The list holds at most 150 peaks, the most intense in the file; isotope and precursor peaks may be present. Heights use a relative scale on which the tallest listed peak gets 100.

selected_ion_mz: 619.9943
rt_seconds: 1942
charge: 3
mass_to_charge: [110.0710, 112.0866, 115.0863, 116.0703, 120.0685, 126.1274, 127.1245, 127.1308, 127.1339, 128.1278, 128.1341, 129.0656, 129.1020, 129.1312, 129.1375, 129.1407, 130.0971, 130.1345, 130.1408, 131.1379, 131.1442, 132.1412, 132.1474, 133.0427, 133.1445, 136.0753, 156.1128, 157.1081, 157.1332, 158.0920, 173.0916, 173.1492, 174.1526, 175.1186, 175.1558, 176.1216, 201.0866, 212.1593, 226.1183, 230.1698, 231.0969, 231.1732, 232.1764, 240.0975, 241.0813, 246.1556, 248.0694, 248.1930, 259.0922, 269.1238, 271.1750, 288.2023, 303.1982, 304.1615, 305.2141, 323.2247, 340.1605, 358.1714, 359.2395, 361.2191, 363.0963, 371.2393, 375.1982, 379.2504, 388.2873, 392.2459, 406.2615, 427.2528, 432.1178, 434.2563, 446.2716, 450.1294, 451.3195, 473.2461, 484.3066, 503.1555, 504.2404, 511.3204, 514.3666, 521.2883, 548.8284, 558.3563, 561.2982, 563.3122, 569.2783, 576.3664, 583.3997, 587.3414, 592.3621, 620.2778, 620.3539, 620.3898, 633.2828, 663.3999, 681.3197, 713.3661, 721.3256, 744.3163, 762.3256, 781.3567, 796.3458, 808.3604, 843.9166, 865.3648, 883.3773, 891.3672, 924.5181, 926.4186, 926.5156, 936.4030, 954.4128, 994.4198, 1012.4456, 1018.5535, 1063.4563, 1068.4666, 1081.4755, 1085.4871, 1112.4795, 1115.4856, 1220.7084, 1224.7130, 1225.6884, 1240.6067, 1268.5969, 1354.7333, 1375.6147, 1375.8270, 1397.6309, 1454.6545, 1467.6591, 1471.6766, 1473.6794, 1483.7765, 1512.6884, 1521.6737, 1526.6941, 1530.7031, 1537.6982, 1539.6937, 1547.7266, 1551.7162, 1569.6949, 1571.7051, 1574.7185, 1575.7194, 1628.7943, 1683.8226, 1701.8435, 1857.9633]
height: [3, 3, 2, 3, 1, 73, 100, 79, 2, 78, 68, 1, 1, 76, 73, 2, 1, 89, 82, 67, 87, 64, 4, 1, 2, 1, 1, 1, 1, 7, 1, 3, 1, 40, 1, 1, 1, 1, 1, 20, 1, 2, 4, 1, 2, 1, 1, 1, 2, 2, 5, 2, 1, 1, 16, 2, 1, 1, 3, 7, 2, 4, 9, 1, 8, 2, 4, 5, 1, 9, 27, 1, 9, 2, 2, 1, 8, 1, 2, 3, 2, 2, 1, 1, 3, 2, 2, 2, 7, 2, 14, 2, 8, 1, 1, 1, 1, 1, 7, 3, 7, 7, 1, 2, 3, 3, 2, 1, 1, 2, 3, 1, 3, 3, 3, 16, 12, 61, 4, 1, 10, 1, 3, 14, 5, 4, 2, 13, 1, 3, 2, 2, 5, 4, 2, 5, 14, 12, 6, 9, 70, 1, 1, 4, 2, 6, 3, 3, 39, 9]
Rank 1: [TMTpro]-ETK[TMTpro]EEEEAER
Conf.: very strong, 99%
Modified residues: a TMTpro tag on the N-terminus and a TMTpro tag on K3
Calculated monoisotopic mass: 1856.9613 Da
Precursor error: -0.1 ppm
Share of listed intensity explained: 66%
Bonds covered: 8 of 9
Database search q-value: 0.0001
Protein: E3 ubiquitin-protein ligase UBR5 (Ubr5, Q80TP3)
Location: 931-940
Precursor neutral mass: 1856.961 Da
Order not fixed by the main ion series: T2-K3
Peaks accounted for:
175.1186	y1 +R
304.1615	y2 +E
375.1982	y3 +A
504.2404	y4 +E
633.2828	y5 +E
762.3256	y6 +E
891.3672	y7 +E
434.2563	b1 +[TMTpro]-E
484.3066	b3++ +TK[TMTpro]
548.8284	b4++ +E
1225.6884	b5 +E
1354.7333	b6 +E
1483.7765	b7 +E
157.1081	y1-H2O
158.0920	y1-NH3
358.1714	y3-NH3
744.3163	y6-H2O
406.2615	a1
1857.9633	parent
112.0866	imm R-NH3
305.2141	intact tag
126.1274	tag reporter
127.1245	tag reporter
127.1308	tag reporter
127.1339	tag reporter
128.1278	tag reporter
128.1341	tag reporter
129.1312	tag reporter
129.1375	tag reporter
129.1407	tag reporter
130.1345	tag reporter
130.1408	tag reporter
131.1379	tag reporter
131.1442	tag reporter
132.1412	tag reporter
132.1474	tag reporter
133.1445	tag reporter
176.1216	y1 isotope

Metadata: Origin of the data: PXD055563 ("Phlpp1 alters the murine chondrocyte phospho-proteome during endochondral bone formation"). Species of origin: Mus musculus. Experimental condition: material: chondrocytes; extract: total protein (unenriched); fraction: 10. Protease for the digest: trypsin. Run on Orbitrap Fusion Lumos.